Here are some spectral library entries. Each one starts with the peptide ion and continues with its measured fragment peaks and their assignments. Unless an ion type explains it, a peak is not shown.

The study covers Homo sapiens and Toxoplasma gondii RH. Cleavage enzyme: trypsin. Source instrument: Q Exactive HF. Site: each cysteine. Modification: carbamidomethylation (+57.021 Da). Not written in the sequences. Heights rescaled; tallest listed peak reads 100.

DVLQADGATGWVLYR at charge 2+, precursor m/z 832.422
175.119;6 [y1]
187.108;4 [a2]
215.103;5 [b2]
328.189;3 [b3]
428.217;3 [internal LQAD]
451.271;4 [y3]
510.259;3 [b5-NH3]
550.337;4 [y4]
642.316;2 [b6]
660.327;5 [y12-NH3 2+]
793.435;21 [y6]
894.481;31 [y7]
1022.543;73 [y9]
1119.557;13 [y10-H2O]
1137.564;56 [y10]
1208.609;100 [y11]
1318.647;24 [y12-H2O]
1336.659;37 [y12]
How sure: 0.90

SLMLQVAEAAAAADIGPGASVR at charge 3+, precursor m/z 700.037
173.129;4 [a2]
175.120;7 [y1]
201.124;6 [b2]
226.120;3 [internal PGA]
258.110;2 [internal AAD]
293.670;2 [y6 2+]
300.156;3 [internal VAE]
332.165;4 [b3]
373.190;5 [internal MLQ]
427.236;2 [b4-H2O]
432.257;2 [y4]
472.257;4 [y5-NH3]
489.282;7 [y5]
586.334;55 [y6]
643.353;100 [y7]
672.375;9 [b6]
756.438;42 [y8]
871.467;50 [y9]
942.497;50 [y10]
1013.534;36 [y11]
How sure: 0.99

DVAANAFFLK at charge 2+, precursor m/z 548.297
120.081;3 [immonium F]
129.103;2 [y1-H2O]
130.087;1 [y1-NH3]
147.113;3 [y1]
187.108;25 [a2]
215.103;8 [b2]
257.124;3 [internal AAN]
260.198;2 [y2]
286.141;3 [b3]
328.161;2 [internal AANA]
333.157;3 [internal NAF]
356.195;7 [internal VAAN]
366.182;1 [internal AFF]
404.191;2 [internal ANAF]
407.267;10 [y3]
554.337;10 [y4]
625.368;8 [y5]
739.415;36 [y6]
810.452;38 [y7]
881.490;100 [y8]
How sure: 0.99

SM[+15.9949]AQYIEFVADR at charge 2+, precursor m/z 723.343
120.081;4 [immonium F]
175.119;6 [y1]
235.076;7 [b2]
306.113;4 [b3]
361.184;4 [y3]
434.171;3 [b4]
597.235;3 [b5]
607.321;16 [y5]
736.366;33 [y6]
832.418;5 [y7-NH3]
849.449;48 [y7]
922.429;11 [b8-CH4SO]
1012.520;72 [y8]
1140.570;39 [y9]
1211.609;100 [y10]
How sure: 0.99